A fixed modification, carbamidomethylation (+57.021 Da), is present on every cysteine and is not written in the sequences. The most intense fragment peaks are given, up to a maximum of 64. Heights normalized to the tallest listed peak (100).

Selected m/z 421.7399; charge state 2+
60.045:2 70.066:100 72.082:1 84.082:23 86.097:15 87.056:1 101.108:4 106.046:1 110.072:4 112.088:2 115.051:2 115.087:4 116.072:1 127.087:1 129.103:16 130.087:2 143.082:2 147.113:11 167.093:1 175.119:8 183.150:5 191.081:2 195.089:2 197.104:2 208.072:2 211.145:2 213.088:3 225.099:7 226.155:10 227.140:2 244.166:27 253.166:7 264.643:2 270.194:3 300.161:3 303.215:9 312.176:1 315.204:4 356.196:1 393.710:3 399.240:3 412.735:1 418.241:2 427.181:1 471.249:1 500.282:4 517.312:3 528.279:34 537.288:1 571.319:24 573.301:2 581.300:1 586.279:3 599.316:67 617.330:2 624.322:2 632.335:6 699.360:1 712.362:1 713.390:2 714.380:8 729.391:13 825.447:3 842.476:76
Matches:
1. IREEAPK (99%)
Chemical formula: C36H63N11O12
Precursor error: -0.6 ppm
Bond coverage: 6 of 6
Protein: Heparin-binding hemagglutinin (SRIMR7_16765, A0ABY3Z1H7)
Neutral mass: 841.465 Da
Peaks accounted for:
60.045 2 unassigned
70.066 100 imm(P)
72.082 1 unassigned
84.082 23 imm(K-17)
86.097 15 imm(L/I)
87.056 1 unassigned
101.108 4 imm(K)
106.046 1 unassigned
110.072 4 unassigned
112.088 2 imm(R-17)
115.051 2 unassigned
115.087 4 unassigned
116.072 1 unassigned
127.087 1 unassigned
129.103 16 y1-18
130.087 2 y1-17
143.082 2 unassigned
147.113 11 y1
167.093 1 unassigned
175.119 8 unassigned
183.150 5 unassigned
191.081 2 unassigned
195.089 2 unassigned
197.104 2 unassigned
208.072 2 unassigned
211.145 2 unassigned
213.088 3 unassigned
225.099 7 unassigned
226.155 10 y2-18
227.140 2 y2-17
244.166 27 y2
253.166 7 b2-17
264.643 2 b4^2
270.194 3 b2
300.161 3 b5^2
303.215 9 unassigned
312.176 1 unassigned
315.204 4 y3
356.196 1 y6-18^2
393.710 3 unassigned
399.240 3 b3
412.735 1 prec-18^2
418.241 2 unassigned
427.181 1 int(EEAP)
471.249 1 unassigned
500.282 4 a4
517.312 3 unassigned
528.279 34 b4
537.288 1 unassigned
571.319 24 a5
573.301 2 unassigned
581.300 1 b5-18
586.279 3 unassigned
599.316 67 b5
617.330 2 unassigned
624.322 2 unassigned
632.335 6 unassigned
699.360 1 unassigned
712.362 1 y6-17
713.390 2 unassigned
714.380 8 unassigned
729.391 13 y6
825.447 3 unassigned
842.476 76 prec

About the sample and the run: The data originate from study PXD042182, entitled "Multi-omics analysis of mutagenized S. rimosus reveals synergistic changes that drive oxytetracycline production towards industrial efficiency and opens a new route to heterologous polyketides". Taxonomy: Streptomyces rimosus subsp. rimosus. Experimental condition: material: cells. The peptides come from proteins digested with trypsin. Measured on Q Exactive HF. Multiply charged fragments may be listed at their singly charged m/z, since the data were charge-deconvoluted.